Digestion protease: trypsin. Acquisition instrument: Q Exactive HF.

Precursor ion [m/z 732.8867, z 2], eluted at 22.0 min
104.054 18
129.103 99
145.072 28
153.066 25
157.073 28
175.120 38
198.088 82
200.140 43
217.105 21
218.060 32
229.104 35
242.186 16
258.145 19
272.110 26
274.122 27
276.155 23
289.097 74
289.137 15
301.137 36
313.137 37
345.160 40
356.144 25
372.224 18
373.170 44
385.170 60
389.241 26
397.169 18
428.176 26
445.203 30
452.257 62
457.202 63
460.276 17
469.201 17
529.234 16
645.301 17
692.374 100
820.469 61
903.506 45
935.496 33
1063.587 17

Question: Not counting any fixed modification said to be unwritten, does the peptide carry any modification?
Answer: Yes. Mods: carbamidomethylation on C2.

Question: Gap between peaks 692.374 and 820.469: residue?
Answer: Observed 128.095, residue mass 128.095, matched to lysine (K).

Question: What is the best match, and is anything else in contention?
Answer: GC[+57.0215]ALKDKPGVYTR, very strong

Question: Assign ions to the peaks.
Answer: 692.374 y6, 289.097 b3, 820.469 y7, 345.160 internal C[+57.0215]AL, 175.120 y1, 935.496 y8, 218.060 b2, 372.224 internal KDK, 1063.587 y9, 645.301 b6